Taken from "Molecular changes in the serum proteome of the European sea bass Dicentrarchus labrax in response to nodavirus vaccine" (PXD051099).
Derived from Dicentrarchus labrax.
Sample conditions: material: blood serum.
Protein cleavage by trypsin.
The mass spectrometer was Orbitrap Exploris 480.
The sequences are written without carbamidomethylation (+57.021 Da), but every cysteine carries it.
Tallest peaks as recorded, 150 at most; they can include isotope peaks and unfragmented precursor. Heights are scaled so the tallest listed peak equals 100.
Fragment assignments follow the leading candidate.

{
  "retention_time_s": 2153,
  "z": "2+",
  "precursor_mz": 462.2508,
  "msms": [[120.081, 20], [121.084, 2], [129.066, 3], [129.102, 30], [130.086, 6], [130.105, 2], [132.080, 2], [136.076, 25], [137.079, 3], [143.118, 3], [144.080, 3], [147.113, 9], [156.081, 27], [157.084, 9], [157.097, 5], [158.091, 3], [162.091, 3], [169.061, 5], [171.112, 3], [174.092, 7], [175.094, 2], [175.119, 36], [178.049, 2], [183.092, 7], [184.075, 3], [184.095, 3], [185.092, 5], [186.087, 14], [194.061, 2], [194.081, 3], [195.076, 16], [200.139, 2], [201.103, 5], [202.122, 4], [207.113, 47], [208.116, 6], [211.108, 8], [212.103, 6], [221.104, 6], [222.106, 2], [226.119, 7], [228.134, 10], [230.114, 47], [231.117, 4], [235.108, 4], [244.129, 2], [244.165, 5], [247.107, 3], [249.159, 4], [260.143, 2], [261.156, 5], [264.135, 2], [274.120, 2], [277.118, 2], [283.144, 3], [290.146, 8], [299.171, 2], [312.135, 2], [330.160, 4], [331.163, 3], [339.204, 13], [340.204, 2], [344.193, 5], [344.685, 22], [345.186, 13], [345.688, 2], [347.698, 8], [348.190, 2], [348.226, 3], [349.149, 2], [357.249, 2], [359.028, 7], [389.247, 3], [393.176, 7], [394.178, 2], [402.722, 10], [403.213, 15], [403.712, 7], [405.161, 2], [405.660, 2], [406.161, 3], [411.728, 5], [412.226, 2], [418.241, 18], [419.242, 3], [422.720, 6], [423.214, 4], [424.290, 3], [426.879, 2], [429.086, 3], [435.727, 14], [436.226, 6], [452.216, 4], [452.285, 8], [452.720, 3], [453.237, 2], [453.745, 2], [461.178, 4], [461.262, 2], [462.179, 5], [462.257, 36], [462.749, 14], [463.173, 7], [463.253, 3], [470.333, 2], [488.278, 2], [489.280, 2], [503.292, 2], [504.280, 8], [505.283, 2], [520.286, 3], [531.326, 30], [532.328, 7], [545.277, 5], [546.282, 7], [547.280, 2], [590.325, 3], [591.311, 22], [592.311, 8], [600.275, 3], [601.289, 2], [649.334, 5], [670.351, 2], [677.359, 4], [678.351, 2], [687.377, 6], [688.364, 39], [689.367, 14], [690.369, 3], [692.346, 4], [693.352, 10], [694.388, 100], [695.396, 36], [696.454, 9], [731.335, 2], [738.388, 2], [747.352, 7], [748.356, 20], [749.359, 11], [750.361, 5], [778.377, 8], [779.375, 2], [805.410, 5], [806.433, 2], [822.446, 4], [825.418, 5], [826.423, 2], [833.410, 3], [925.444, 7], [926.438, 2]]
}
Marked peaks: 694.388 is y5; 230.114 is b2; 695.396 is y5 M+1; 175.119 is y1; 531.326 is y4; 136.076 is Y immonium; 418.241 is y3; 403.213 is y6-NH3++; 402.722 is y6-H2O++; 347.698 is y5++; 290.146 is y2; 403.712 is y6-NH3++ M+1; 393.176 is b3; 532.328 is y4 M+1; 212.103 is b2-H2O; 411.728 is y6++; 822.446 is y6; 231.117 is b2 M+1; 677.359 is y5-NH3; 158.091 is y1-NH3; 419.242 is y3 M+1; 137.079 is Y immonium M+1; 394.178 is b3 M+1; 412.226 is y6++ M+1
Top hit: TQYLKDR
Confidence: confident, 99%
Modified residues: none | Intensity explained: 33% | Neutral mass: 922.487 Da | Order taken from the database: none